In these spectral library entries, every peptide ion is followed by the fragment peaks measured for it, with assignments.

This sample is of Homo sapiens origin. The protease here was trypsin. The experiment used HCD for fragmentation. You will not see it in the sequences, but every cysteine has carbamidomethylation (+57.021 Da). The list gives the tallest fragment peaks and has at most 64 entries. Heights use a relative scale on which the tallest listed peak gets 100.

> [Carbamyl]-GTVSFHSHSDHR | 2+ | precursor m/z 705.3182
129.1021/3
156.0766/4
174.0871/3 (a2)
175.1188/19 (y1)
184.0715/5 (b2-H2O)
202.0820/13 (b2)
225.0980/5 (internal-HS)
240.1339/2
252.1448/2
255.1449/5
257.1394/2 (internal-FH-CO)
273.1558/3 (a3)
277.1402/2
283.1398/8 (b3-H2O)
285.1342/3 (internal-FH)
294.1671/6 (y2-H2O)
295.1510/3 (y2-NH3)
301.1502/9 (b3)
312.1775/100 (y2)
327.1654/3
340.1251/2 (internal-HSD)
352.1610/7
353.1451/2
370.1715/14 (b4-H2O)
372.1659/3 (internal-SFH)
388.1823/6 (b4)
427.1568/3 (internal-SHSD)
427.2039/2 (y3)
429.1911/3 (y7-H2O++)
438.1962/8 (y7++)
511.7302/3 (y8++)
514.2358/7 (y4)
517.2401/3 (b5-H2O)
546.2049/3
546.2411/2 (y9-H2O++)
555.2463/5 (y9++)
564.2148/7
604.7804/2 (y10++)
629.3040/3
644.3145/2 (a6)
651.2946/13 (y5)
672.3095/4 (b6)
674.8098/4
683.8151/6
696.8090/2 (parent-NH3++)
711.2850/2
720.3162/4 (y6-H2O)
721.3010/2 (y6-NH3)
738.3269/28 (y6)
759.3425/3 (b7)
798.3163/4
804.4089/4
857.3736/2 (y7-H2O)
858.3630/2 (y7-NH3)
875.3856/20 (y7)
1022.4537/10 (y8)
1037.4418/3
1055.4528/7
1080.4430/2 (b10-H2O)
1081.4370/2 (b10-H2O iso1)
1091.4757/3 (y9-H2O)
1092.4670/3 (y9-NH3)
1098.4581/6 (b10)
1109.4854/17 (y9)
Reliability: 99%

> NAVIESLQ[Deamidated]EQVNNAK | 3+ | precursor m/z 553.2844
120.0814/11
147.1132/12 (y1)
158.0928/36 (a2)
185.1653/10 (internal-VI-CO)
186.0880/40 (b2)
213.1606/8 (internal-VI)
218.1503/12 (y2)
240.0987/17
241.0821/11 (internal-Q[Deamidated]E-H2O)
243.1345/24 (internal-IE)
257.1606/9 (a3)
259.0913/11 (internal-Q[Deamidated]E)
259.6461/19
273.6422/14
285.1564/77 (b3)
312.1552/9
328.1864/10
330.1841/15
332.1952/13 (y3)
337.1870/9 (y6++)
369.1399/11
393.1955/8 (y7-NH3++)
394.2147/41
398.2408/19 (b4)
401.7060/9 (y7++)
429.2093/10 (y4-NH3)
446.2361/100 (y4)
454.9740/18
467.2628/12
467.7500/11
468.2575/11
479.9770/12
527.2830/19 (b5)
528.2734/24 (y5-NH3)
531.7819/12
545.3059/90 (y5)
546.2971/36
547.2919/13
580.3483/9
593.3299/25
596.3043/29 (b6-H2O)
614.3165/38 (b6)
656.3385/22 (y6-NH3)
659.3623/18
673.3647/62 (y6)
687.3484/18 (y12++)
709.3909/19 (b7-H2O)
721.3860/21
727.4075/11 (b7)
728.3896/9
784.3951/14 (y7-H2O)
785.3851/16 (y7-NH3)
787.4240/11
802.4075/77 (y7)
839.4164/10 (b8-NH3)
856.4420/19 (b8)
868.4586/36
913.4417/13 (y8-H2O)
914.4241/14 (y8-NH3)
931.4505/46 (y8)
979.4884/9
996.5181/18
1131.5739/17 (y10)
1260.6064/10 (y11)
Reliability: 99%